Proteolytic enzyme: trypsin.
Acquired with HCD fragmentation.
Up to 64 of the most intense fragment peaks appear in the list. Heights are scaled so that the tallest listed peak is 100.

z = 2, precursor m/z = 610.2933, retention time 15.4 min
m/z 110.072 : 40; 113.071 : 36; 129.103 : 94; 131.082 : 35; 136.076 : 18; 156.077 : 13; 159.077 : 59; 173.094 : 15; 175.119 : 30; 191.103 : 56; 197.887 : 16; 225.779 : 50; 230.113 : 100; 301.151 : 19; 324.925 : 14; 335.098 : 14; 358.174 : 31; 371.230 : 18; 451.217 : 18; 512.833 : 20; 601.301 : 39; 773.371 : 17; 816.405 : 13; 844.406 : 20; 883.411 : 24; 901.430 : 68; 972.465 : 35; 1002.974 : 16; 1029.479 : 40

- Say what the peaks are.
  internal-GT-28 = 131.08, internal-GT = 159.08, y2-18 = 173.09, y2 = 191.10, y3-18 = 230.11, y4-18 = 301.15, y5-18 = 358.17, b3 = 371.23, b9^2 = 451.22, b7 = 773.37, b8 = 844.41, b9-18 = 883.41, b9 = 901.43, b10 = 972.47, b11 = 1029.48

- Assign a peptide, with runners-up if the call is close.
  KLEEESGAGAGTA - almost certain

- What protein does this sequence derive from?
  Large ribosomal subunit protein uL10c (LOC123092508, A0A3B6ITQ9), residues 208 to 220.

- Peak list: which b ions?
  b3, b7, b8, b9, b10 and b11.

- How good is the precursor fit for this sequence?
  The calculated m/z equals 610.2937; accordingly, the error equals -0.6 ppm.